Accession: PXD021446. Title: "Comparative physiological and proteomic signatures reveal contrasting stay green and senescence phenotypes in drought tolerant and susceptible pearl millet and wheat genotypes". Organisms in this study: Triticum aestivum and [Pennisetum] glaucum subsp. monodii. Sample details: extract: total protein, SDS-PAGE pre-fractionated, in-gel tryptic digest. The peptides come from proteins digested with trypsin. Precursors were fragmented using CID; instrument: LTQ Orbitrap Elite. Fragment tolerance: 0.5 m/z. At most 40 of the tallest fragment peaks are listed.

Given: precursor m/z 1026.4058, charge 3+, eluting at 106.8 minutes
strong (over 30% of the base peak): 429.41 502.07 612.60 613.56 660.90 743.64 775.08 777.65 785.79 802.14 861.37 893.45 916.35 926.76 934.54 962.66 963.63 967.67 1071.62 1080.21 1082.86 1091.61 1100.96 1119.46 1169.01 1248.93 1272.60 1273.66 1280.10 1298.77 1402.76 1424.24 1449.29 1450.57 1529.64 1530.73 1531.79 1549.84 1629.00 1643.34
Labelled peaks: no assignments
Interpretation: not identified
Neutral mass: 3076.196 Da